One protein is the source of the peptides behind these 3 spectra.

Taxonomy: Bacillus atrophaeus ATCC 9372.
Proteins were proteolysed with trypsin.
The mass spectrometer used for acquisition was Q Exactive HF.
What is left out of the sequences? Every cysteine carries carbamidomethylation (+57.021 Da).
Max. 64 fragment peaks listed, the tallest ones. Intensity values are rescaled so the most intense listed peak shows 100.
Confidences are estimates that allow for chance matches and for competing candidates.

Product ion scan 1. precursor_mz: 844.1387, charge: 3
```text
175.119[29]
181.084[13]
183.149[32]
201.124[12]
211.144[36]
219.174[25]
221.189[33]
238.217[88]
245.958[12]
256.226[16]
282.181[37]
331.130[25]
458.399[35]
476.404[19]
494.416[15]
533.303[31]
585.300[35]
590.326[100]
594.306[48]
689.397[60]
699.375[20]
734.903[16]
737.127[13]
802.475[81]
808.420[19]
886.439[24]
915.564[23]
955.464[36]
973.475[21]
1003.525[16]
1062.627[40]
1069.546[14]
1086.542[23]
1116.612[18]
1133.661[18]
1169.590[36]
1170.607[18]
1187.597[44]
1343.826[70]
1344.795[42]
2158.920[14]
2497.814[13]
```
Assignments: 590.326: y6, 802.475: y8, 689.397: y7, 1187.597: b14, 1062.627: y10, 282.181: int(PIA), 955.464: b12-H2O, 1169.590: b14-H2O, 211.144: b2, 183.149: a2, 533.303: y5, 175.119: y1, 886.439: b11, 1086.542: b13, 915.564: y9, 973.475: b12, 1133.661: y11, 201.124: int(SI)
Top hit: LPFGGGSGGGVSITPIAFLIVGTTGVR, probability 95% / PLFGGGSGGGVSITPIAFLIVGTTGVR, probability 5%

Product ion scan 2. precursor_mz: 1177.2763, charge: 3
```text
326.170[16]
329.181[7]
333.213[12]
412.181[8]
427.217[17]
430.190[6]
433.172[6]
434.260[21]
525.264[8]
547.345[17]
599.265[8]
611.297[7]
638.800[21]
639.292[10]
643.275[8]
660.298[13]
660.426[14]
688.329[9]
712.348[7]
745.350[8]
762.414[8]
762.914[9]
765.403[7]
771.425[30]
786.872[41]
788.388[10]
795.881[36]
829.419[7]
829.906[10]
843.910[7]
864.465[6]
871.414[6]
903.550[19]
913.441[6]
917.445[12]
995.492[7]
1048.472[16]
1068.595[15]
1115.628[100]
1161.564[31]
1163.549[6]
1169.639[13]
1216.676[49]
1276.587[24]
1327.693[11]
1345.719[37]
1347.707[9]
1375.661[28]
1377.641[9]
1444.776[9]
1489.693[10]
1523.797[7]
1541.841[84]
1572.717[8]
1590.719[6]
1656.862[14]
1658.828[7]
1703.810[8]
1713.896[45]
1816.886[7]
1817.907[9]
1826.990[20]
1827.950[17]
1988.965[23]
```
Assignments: 1115.628: y11, 1541.841: y15, 1216.676: y12, 1713.896: y17, 786.872: b14-H2O²⁺, 1345.719: y13, 795.881: b14²⁺, 1161.564: b10, 771.425: y15²⁺, 1375.661: b12, 1276.587: b11, 1988.965: b18, 434.260: y4, 638.800: b11²⁺, 1826.990: y18, 903.550: y9, 427.217: int(PVET), 547.345: y5, 326.170: int(PVE), 1048.472: b9, 660.426: y6, 1656.862: y16, 660.298: b6, 917.445: b8, 333.213: y3, 1327.693: y13-H2O, 788.388: b7, 1489.693: b13, 1444.776: y14, 688.329: b12²⁺, 1377.641: b26-NH3²⁺, 762.914: y15-NH3²⁺, 643.275: b6-NH3, 745.350: b13²⁺, 762.414: y15-H2O²⁺, 1703.810: b15, 1572.717: b14-H2O, 329.181: int(NTI), 843.910: b15-NH3²⁺, 1816.886: b16, 430.190: int(DVNT), 1590.719: b14, 433.172: b4
Top hit: TAMENLKEMIDVNTIIGDPVETPDGSVILTVSK, probability 99%

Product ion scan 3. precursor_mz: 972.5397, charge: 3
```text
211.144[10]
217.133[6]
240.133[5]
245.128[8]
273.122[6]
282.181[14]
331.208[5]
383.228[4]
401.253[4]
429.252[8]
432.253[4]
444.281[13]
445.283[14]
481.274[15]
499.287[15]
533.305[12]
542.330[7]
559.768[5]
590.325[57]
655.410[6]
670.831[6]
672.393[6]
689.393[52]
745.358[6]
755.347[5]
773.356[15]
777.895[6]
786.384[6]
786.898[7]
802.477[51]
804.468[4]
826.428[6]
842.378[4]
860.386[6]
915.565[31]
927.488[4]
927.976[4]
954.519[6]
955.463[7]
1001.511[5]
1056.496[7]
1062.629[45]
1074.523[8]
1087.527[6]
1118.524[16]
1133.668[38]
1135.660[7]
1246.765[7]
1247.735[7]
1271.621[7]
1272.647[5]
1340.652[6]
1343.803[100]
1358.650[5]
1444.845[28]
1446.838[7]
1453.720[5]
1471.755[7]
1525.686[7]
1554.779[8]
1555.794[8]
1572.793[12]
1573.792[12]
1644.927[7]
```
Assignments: 1343.803: y13, 590.325: y6, 689.393: y7, 802.477: y8, 1062.629: y10, 1133.668: y11, 915.565: y9, 1444.845: y14, 499.287: b4, 481.274: b4-H2O, 282.181: int(PIA), 445.283: int(IAFL), 533.305: y5, 1573.792: b17 iso1, 1572.793: b17, 211.144: int(LP), 1555.794: b17-NH3, 1554.779: b17-H2O, 429.252: int(PIAF), 245.128: int(PF), 1471.755: b16, 1246.765: y12, 1271.621: b14, 542.330: int(PIAFL), 786.898: b17²⁺, 777.895: b17-H2O²⁺, 1340.652: b15-H2O, 672.393: y13²⁺, 826.428: b18-H2O²⁺, 217.133: int(PF-CO), 670.831: b15-H2O²⁺, 1358.650: b15, 1453.720: b16-H2O, 1001.511: b10, 331.208: y3, 383.228: int(TPIA), 927.488: b20²⁺, 432.253: y4
Top hit: EQKLPFGGGSGGGVSITPIAFLIVGTTGVR, probability 99%

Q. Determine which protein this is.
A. YtfJ (BATR1942_12485, A0ABN3ZEK2).

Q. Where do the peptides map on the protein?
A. TAMENLKEMIDVNTIIGDPVETPDGSVILTVSK (12-44), EQKLPFGGGSGGGVSITPIAFLIVGTTGVR (72-101), LPFGGGSGGGVSITPIAFLIVGTTGVR (75-101).

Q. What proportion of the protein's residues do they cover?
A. Sequence coverage is 43% (63 of 146 residues).